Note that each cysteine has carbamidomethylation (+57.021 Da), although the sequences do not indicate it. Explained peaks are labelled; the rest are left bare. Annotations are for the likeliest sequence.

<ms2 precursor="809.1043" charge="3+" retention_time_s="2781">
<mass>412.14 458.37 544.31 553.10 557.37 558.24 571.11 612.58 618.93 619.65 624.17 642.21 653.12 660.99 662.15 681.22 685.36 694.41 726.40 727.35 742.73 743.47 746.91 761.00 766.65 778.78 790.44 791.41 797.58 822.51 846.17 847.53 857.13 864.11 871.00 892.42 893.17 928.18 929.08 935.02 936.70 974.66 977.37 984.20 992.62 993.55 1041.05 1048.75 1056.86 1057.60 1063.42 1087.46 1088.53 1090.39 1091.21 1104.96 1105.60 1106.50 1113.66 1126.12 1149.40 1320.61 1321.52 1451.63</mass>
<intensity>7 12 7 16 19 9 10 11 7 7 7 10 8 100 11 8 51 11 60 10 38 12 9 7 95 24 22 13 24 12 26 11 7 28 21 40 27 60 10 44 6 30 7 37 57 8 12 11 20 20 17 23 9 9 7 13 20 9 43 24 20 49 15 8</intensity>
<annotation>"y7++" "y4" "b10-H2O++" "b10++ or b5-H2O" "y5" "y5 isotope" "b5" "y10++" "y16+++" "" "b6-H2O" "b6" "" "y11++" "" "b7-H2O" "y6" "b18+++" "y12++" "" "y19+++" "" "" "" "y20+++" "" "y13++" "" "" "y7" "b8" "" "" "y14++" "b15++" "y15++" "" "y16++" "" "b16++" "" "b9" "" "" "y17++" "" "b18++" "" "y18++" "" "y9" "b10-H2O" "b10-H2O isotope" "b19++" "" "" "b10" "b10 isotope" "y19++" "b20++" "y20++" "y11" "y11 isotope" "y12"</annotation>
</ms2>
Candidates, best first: {"KALEEAGFKMPCQLHQVIVAR": "99%"}
Formula: C107H177N31O29S2 | Explained intensity: 79% | Backbone bonds with an ion: 19 of 20 | Species: Homo sapiens | Neutral mass: 2424.291 Da

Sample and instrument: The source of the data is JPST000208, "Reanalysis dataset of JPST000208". Organism(s): Homo sapiens. SILAC-labelled cell lysates (SW480 light, SW620 heavy) mixed, digested, separated by strong cation exchange fractionation followed by reversed-phase nanoLC-MS/MS with CID on an LTQ Orbitrap Velos. Conditions of this sample: material: cultured cells; health: colorectal cancer; mixed cell lines: SW480 (non-metastatic) and SW620 (metastatic). Digestion was done with trypsin. Note that the instrument was LTQ Orbitrap Velos. The fragment scans are low resolution (about ±0.5 m/z).